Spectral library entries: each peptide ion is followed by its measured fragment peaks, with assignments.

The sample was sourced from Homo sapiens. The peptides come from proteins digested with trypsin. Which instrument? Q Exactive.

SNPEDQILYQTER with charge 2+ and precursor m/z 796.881
175.119 119 y1
199.107 94 int. PE-CO
202.083 113 b2
227.103 270 int. PE
342.129 356 int. PED
405.212 70 y3
470.189 248 int. PEDQ
533.266 223 y4
583.275 92 int. PEDQI
696.336 999 y5
809.414 624 y6
922.491 310 y7
1050.543 103 y8
1165.561 235
Confidence in the match: high

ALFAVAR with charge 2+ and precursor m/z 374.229
104.053 153
110.072 75
116.071 63
120.081 926 imm. F
129.102 603
130.086 256
134.993 107
136.076 511
143.118 93
147.113 693
153.066 104
155.118 70
157.134 906 a2
158.093 104 y1-NH3
169.134 287
171.076 793
171.113 166
173.129 137
175.119 608 y1
185.129 276 b2
185.165 165
191.118 135
197.129 107
199.180 197
200.139 148
201.123 68
203.121 161
217.136 168
218.151 419
219.080 684
219.112 126
229.130 116 y2-NH3
231.113 300
233.165 109
242.150 63 int. AVA
244.166 282
246.156 87 y2
247.074 182
249.124 173
249.160 72
255.146 183
260.197 109
272.171 931
284.196 155
286.009 200
287.006 243
288.007 416
306.159 136
322.187 127
331.235 80
345.224 264 y3
356.071 213
358.068 771
385.257 78
388.255 382
413.217 69
416.261 515 y4
472.287 461
501.340 494
516.294 196
522.267 233
563.330 999 y5
633.386 97
635.349 74
Confidence in the match: high